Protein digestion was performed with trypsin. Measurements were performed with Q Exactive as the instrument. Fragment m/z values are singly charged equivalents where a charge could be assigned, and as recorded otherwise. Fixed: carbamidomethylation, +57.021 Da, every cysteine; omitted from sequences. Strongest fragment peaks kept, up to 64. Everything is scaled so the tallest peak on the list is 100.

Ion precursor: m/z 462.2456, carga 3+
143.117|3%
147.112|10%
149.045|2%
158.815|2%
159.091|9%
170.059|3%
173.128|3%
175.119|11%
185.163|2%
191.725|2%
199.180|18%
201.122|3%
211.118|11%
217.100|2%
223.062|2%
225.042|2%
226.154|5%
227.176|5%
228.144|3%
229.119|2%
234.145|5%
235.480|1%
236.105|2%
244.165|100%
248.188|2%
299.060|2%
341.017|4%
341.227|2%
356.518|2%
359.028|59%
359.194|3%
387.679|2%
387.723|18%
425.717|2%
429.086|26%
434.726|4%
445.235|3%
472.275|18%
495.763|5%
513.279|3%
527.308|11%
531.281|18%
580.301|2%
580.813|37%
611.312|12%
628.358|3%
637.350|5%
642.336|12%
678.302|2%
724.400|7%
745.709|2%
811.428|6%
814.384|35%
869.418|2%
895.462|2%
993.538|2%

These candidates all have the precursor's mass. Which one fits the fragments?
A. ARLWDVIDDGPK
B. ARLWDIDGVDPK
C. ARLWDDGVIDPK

Candidate C. b and y ions matched: 6 for A, 7 for B and 10 for C.

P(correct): 99%
Ion assignments: 147.112 y1; 159.091 W immonium; 201.122 int. ID-CO; 211.118 b2-NH3; 226.154 y2-H2O; 228.144 b2; 229.119 int. ID; 244.165 y2; 341.227 b3; 359.194 y3; 472.275 y4; 527.308 b4; 628.358 y6; 642.336 b5; 814.384 b7